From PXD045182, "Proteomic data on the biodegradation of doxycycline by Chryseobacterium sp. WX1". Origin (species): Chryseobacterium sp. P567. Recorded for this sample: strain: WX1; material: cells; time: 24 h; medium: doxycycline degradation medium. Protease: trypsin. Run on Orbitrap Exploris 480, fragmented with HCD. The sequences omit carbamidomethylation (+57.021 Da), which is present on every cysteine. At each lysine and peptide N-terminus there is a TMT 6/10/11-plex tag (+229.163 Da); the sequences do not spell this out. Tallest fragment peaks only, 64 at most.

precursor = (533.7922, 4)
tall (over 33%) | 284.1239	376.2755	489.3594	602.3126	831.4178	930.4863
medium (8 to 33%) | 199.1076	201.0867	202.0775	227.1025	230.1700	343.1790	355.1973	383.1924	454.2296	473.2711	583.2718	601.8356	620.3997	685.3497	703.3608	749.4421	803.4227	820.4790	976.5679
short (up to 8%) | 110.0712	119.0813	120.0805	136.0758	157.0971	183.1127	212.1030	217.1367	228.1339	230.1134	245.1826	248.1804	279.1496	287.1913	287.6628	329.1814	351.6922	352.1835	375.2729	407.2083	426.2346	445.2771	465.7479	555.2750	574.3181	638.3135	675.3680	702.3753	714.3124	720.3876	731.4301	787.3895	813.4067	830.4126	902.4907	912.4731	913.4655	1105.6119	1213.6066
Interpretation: GWETQVPEGVAEMIK (prob. 0.99)
PTMs: only the fixed ones | Calculated monoisotopic mass: 2131.1389 Da | Mass error: +0.4 ppm | Backbone bonds with an ion: 14 of 14 | Observed mass: 2131.140 Da | Stretches of unproven order: none
Peak assignments: internal GV (157.0971), internal PE-CO (199.1076), internal AE (201.0867), internal TQ-H2O (212.1030), internal PE (227.1025), internal QV (228.1339), internal TQ (230.1134), cleaved tag (230.1700), y(2)^2+ (245.1826), internal PEG (284.1239), b(1) (287.1913), internal TQV (329.1814), y(1) (376.2755), internal VPEG (383.1924), internal TQVP (426.2346), a(2) (445.2771), internal QVPE (454.2296), b(2) (473.2711), y(2) (489.3594), a(3) (574.3181), internal PEGVAE (583.2718), y(9)^2+ (601.8356), b(3) (602.3126), y(3) (620.3997), a(4) (675.3680), b(4)-H2O (685.3497), b(4) (703.3608), y(4)-H2O (731.4301), y(4) (749.4421), a(5) (803.4227), b(5)-H2O (813.4067), y(5) (820.4790), b(5) (831.4178), a(6) (902.4907), b(6)-H2O (912.4731), b(6)-NH3 (913.4655), b(6) (930.4863), y(7) (976.5679), y(8) (1105.6119), b(9) (1213.6066)